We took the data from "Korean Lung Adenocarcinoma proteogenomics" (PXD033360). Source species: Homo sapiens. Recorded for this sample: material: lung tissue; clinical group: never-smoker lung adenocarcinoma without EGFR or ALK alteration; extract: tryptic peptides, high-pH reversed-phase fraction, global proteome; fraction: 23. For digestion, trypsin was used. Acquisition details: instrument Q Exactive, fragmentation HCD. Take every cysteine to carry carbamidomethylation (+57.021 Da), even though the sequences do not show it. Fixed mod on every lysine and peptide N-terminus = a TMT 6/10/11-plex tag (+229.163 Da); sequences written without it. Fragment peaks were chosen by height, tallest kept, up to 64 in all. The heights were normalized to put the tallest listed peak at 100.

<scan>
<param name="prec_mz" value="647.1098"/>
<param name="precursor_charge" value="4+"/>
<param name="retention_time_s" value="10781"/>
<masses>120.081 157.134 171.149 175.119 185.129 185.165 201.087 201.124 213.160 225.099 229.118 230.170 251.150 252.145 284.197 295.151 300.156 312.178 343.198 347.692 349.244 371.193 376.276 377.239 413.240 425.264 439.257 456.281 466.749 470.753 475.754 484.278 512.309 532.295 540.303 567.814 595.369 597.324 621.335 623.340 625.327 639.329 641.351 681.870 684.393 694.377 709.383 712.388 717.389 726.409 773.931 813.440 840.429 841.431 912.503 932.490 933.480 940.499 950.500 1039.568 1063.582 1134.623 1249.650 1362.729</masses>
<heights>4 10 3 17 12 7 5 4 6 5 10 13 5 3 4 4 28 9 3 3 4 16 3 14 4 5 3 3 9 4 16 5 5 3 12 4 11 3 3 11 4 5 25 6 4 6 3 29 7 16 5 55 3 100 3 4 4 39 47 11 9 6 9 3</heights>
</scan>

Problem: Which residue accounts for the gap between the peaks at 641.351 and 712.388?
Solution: The spacing of 71.037 matches alanine (A), whose residue mass is 71.037.

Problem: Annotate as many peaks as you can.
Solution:
| m/z | ion |
|---|---|
| 175.119 | y1 +R |
| 312.178 | y2 +H |
| 425.264 | y3 +I |
| 595.369 | y5 +GL |
| 726.409 | y6 +M |
| 813.440 | y7 +S |
| 950.500 | y8 +H |
| 475.754 | y8^2+ |
| 1063.582 | y9 +I |
| 532.295 | y9^2+ |
| 1134.623 | y10 +A |
| 567.814 | y10^2+ |
| 1249.650 | y11 +D |
| 625.327 | y11^2+ |
| 1362.729 | y12 +L |
| 681.870 | y12^2+ |
| 717.389 | y13^2+ +A |
| 773.931 | y14^2+ +L |
| 377.239 | b1 +F |
| 540.303 | b2 +Y |
| 641.351 | b3 +T |
| 712.388 | b4 +A |
| 841.431 | b5 +E |
| 940.499 | b6 +V |
| 1039.568 | b7 +V |
| 295.151 | y2-NH3 |
| 709.383 | y6-NH3 |
| 932.490 | y8-H2O |
| 933.480 | y8-NH3 |
| 466.749 | y8-H2O^2+ |
| 623.340 | b3-H2O |
| 694.377 | b4-H2O |
| 349.244 | a1 |
| 512.309 | a2 |
| 684.393 | a4 |
| 912.503 | a6 |
| 157.134 | int LA-CO |
| 185.129 | int LA |
| 185.165 | int VL-CO |
| 201.087 | int AE |
| 201.124 | int EV-CO |
| 213.160 | int VL |
| 225.099 | int HS |
| 229.118 | int EV |
| 251.150 | int IH |
| 284.197 | int VLA |
| 300.156 | int AEV |
| 371.193 | int ALDA |
| 413.240 | int LALD |
| 120.081 | imm. F |
| 230.170 | cleaved tag |

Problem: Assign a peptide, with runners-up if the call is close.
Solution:
* FYTAEVVLALDAIHSMGLIHR: confident, 99%

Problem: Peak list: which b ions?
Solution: b1, b2, b3, b4, b5, b6 and b7.